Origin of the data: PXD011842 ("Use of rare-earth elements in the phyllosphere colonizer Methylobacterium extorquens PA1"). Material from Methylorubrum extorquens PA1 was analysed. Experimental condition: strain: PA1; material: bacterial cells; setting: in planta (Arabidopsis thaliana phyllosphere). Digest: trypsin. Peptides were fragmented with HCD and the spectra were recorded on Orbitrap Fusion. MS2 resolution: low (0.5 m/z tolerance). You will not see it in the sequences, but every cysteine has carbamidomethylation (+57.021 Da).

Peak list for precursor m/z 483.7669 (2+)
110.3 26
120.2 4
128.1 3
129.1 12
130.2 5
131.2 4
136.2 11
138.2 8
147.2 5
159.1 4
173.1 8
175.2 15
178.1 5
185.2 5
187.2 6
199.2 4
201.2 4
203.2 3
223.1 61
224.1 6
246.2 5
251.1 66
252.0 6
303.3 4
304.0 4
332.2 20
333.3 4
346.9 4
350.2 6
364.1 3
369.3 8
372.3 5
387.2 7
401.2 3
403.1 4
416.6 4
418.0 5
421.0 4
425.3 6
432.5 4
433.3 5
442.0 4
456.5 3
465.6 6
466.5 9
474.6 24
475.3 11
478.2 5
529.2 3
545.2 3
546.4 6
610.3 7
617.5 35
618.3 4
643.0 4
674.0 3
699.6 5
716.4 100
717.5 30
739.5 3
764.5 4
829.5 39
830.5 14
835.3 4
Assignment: HLVAQGWR
Match confidence: 99%
Theoretical neutral mass: 965.5195 Da | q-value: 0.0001 | Measured neutral mass: 965.519 Da
Identified fragments:
110.3 26 none
120.2 4 none
128.1 3 none
129.1 12 none
130.2 5 none
131.2 4 none
136.2 11 none
138.2 8 none
147.2 5 none
159.1 4 imm W
173.1 8 none
175.2 15 y1
178.1 5 none
185.2 5 none
187.2 6 none
199.2 4 none
201.2 4 none
203.2 3 none
223.1 61 a2
224.1 6 none
246.2 5 none
251.1 66 b2
252.0 6 none
303.3 4 none
304.0 4 none
332.2 20 b3-H2O
333.3 4 none
346.9 4 none
350.2 6 b3
364.1 3 none
369.3 8 none
372.3 5 none
387.2 7 none
401.2 3 none
403.1 4 none
416.6 4 none
418.0 5 none
421.0 4 none
425.3 6 none
432.5 4 none
433.3 5 none
442.0 4 none
456.5 3 none
465.6 6 none
466.5 9 none
474.6 24 prec-H2O++
475.3 11 none
478.2 5 none
529.2 3 none
545.2 3 none
546.4 6 y4
610.3 7 none
617.5 35 y5
618.3 4 y5 iso1
643.0 4 none
674.0 3 none
699.6 5 none
716.4 100 y6
717.5 30 y6 iso1
739.5 3 none
764.5 4 none
829.5 39 y7
830.5 14 y7 iso1
835.3 4 none